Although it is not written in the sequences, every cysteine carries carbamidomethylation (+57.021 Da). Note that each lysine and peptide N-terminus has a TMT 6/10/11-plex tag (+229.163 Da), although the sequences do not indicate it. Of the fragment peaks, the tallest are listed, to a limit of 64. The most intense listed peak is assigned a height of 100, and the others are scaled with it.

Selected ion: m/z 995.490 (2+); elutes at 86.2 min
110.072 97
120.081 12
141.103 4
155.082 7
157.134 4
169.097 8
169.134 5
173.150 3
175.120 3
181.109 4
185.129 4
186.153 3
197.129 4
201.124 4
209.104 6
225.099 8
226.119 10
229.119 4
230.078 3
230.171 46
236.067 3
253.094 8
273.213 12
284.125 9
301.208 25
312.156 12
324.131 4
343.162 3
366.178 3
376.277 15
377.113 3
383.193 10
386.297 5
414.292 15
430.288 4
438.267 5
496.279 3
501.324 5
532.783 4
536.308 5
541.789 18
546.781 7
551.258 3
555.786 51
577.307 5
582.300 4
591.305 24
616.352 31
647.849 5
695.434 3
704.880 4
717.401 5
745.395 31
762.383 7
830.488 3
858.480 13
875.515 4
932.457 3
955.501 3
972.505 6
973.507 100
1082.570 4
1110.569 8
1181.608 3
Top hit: AISDELDHALNDM(ox)TSI, firm, 99%
Chemical formula: C80[13C]4H137N20[15N]O32S
Share of listed intensity explained: 76%
Bonds covered: 11 of 15
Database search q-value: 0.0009
Protein match: Tropomyosin alpha-3 chain (Tpm3, P21107)
Location: 270-285
Precursor neutral mass: 1988.965 Da
Order not fixed by the main ion series: N11-D12, M13-I16
Peak annotations: imm. H (110.072) | int(AL-CO) (157.134) | int(HA-CO) (181.109) | int(AL) (185.129) | y_2-H2O+ (201.124) | int(HA) (209.104) | int(DH-CO) (225.099) | int(LD) (229.119) | int(ND) (230.078) | intact tag (230.171) | int(DH) (253.094) | a_1+ (273.213) | b_1+ (301.208) | int(DHA) (324.131) | int(LND) (343.162) | int(LDH) (366.178) | int(NDM(ox)) (377.113) | a_2+ (386.297) | b_2+ (414.292) | b_3+ (501.324) | b_8-H2O++ (546.781) | b_8++ (555.786) | b_9-H2O++ (582.300) | b_9++ (591.305) | b_4+ (616.352) | b_10++ (647.849) | a_5+ (717.401) | b_5+ (745.395) | b_12++ (762.383) | a_6+ (830.488) | b_6+ (858.480) | b_7-H2O+ (955.501) | b_7+ (973.507) | a_8+ (1082.570) | b_8+ (1110.569) | b_9+ (1181.608)

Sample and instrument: The sample derives from Mus musculus. Experimental condition: material: skeletal muscle. Proteolytic enzyme: trypsin. Spectra from Q Exactive HF.